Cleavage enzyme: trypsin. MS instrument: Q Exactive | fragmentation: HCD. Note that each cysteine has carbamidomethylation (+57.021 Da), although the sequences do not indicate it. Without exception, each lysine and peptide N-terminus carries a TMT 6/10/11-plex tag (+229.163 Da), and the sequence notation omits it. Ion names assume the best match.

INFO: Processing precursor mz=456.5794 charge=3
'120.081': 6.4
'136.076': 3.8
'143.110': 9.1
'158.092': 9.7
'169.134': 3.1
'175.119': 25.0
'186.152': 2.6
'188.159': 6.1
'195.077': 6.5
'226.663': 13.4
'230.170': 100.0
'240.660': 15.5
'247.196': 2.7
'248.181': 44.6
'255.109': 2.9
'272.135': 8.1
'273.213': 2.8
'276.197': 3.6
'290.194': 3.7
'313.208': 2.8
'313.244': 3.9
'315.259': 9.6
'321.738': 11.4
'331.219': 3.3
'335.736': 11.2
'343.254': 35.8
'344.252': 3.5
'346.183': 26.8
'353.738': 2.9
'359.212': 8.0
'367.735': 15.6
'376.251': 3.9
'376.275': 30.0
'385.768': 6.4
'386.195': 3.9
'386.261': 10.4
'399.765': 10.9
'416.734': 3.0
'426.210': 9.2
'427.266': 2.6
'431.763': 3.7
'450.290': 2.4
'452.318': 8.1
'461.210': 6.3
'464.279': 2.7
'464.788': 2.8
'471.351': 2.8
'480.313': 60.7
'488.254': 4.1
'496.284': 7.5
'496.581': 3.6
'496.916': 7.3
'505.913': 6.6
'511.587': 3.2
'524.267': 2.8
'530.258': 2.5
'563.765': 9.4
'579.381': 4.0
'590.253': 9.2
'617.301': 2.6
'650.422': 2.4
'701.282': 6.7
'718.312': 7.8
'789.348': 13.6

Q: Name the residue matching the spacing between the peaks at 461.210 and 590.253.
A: The observed gap, 129.043, agrees with the residue mass of glutamate (E), 129.043.

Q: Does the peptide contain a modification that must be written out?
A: Nope.

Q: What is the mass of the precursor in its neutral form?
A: Take the m/z, subtract 1.00728, multiply what remains by 3, and you get 1366.716 Da.

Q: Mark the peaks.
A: y1-NH3 at 158.092, y1 at 175.119, tag ion at 230.170, b2(2+) at 240.660, y2-NH3 at 272.135, b3(2+) at 290.194, a1 at 315.259, b1 at 343.254, y3 at 346.183, a2 at 452.318, y4 at 461.210, b2 at 480.313, b3 at 579.381, y5 at 590.253, b4 at 650.422, y6-NH3 at 701.282, y6 at 718.312, y7 at 789.348

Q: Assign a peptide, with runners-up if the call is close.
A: IHVAQEDGNR - near certain, 99%

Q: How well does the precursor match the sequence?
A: With a calculated m/z of 456.5791, the error comes to +0.6 ppm.

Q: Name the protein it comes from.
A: Gamma-secretase-activating protein (GSAP, A4D1B5), residues 182 to 191.